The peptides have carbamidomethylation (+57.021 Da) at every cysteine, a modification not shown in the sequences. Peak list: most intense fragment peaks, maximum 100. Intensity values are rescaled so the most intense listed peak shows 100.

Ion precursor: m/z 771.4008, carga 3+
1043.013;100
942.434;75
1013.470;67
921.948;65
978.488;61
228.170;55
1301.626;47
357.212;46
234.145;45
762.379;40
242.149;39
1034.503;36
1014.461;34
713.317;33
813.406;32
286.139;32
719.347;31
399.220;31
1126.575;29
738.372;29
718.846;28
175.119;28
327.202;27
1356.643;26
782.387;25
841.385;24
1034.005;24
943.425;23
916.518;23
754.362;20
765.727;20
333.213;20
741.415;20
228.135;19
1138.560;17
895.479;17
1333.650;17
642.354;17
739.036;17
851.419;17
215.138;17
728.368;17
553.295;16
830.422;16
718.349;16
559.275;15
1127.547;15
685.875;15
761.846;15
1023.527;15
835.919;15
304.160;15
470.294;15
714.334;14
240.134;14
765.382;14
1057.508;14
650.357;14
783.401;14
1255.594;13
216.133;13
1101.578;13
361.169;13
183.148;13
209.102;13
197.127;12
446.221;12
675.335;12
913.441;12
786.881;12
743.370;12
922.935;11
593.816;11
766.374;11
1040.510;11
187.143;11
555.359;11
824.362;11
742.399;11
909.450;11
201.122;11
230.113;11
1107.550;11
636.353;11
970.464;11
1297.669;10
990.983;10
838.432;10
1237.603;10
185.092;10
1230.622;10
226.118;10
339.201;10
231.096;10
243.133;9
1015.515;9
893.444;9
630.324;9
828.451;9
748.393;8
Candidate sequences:
#1 VKELGDVSKTELATQCGYVSK	99%
Formula: C99H166N26O35S; Theoretical neutral mass: 2311.1730 Da; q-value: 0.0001; Order taken from the database: G17-Y18, S20-K21
Ion assignments:
215.138 int EL-CO
216.133 y2-H2O
228.170 b2
230.113 int TQ
231.096 int TE
234.145 y2
243.133 int EL
286.139 int LGD
333.213 y3
339.201 b3-H2O
357.212 b3
446.221 int SKTE
470.294 b4
553.295 y5
593.816 b11++
642.354 b6
650.357 b12++
685.875 b13++
713.317 y6
738.372 y20+++
741.415 b7
765.382 parent-H2O+++
765.727 parent-NH3+++
824.362 y7-NH3
828.451 b8
835.919 y15++
841.385 y7
893.444 y16++
913.441 y17-NH3++
921.948 y17++
942.434 y8
978.488 y18++
1013.470 y9
1034.005 y19-H2O++
1034.503 y19-NH3++
1043.013 y19++
1126.575 y10
1237.603 y11-H2O
1255.594 y11
1356.643 y12

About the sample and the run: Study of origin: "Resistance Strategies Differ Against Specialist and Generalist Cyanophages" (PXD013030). Sample details: organism: Synechococcus; treatment: cyanophage infection. The digesting enzyme was trypsin. The measurements used Q Exactive as the mass spectrometer and HCD for fragmentation.